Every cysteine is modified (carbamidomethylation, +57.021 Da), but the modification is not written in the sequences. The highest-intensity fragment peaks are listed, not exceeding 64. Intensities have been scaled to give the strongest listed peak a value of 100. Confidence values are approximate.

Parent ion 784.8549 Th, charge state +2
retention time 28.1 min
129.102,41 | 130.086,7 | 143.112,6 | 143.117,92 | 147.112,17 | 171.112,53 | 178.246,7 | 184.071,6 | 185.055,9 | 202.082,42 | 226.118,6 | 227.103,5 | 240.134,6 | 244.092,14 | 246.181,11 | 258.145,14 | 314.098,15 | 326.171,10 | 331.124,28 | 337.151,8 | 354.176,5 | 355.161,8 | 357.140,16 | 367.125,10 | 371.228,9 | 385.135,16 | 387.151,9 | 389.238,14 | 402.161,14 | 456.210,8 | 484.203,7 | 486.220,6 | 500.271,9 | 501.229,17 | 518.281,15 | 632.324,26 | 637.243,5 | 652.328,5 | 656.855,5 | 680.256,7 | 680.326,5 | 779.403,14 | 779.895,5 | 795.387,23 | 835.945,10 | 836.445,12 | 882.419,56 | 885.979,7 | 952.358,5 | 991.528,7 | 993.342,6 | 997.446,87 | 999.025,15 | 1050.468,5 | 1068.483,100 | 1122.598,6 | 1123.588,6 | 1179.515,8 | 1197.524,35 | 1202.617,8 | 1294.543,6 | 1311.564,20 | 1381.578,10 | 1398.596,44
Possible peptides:
1. AVSNEADSYNEE[Methyl]VK, probable, 90%
PTMs: methylation on E12
Molecular formula: C65H101N17O28
Calculated monoisotopic mass: 1567.7002 Da
Mass error: -3.2 ppm
Intensity explained: 78%
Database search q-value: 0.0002
Observed mass: 1567.695 Da
Fragment assignments:
- 147.11: y(1)
- 246.18: y(2)
- 389.24: y(3)
- 518.28: y(4)
- 632.32: y(5)
- 795.39: y(6)
- 882.42: y(7)
- 997.45: y(8)
- 1068.48: y(9)
- 1197.52: y(10)
- 1311.56: y(11)
- 1398.60: y(12)
- 171.11: b(2)
- 258.15: b(3)
- 501.23: b(5)
- 129.10: y(1)-H2O
- 130.09: y(1)-NH3
- 371.23: y(3)-H2O
- 500.27: y(4)-H2O
- 1050.47: y(9)-H2O
- 1179.52: y(10)-H2O
- 1294.54: y(11)-NH3
- 1381.58: y(12)-NH3
- 240.13: b(3)-H2O
- 354.18: b(4)-H2O
- 355.16: b(4)-NH3
- 484.20: b(5)-NH3
- 143.12: a(2)
- 184.07: SN-H2O internal
- 202.08: SN internal
- 244.09: NE internal
- 331.12: SNE internal
- 387.15: NEE[Methyl] internal
- 402.16: SNEA internal
- 486.22: NEE[Methyl]V internal

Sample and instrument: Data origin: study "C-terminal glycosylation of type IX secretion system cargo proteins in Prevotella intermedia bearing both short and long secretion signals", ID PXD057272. The sample analysed here came from Prevotella intermedia ATCC 25611 = DSM 20706. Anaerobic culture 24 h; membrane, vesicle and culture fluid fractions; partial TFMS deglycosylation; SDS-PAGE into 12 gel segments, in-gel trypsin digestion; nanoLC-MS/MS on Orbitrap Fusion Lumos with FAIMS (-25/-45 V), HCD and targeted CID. The sample: strain: ATCC 25611; medium: brain-heart infusion and tryptic soy broth with hemin, vitamin K and cysteine; time: 24 h growth. Cleavage enzyme: trypsin. Setup: Orbitrap Fusion Lumos, HCD.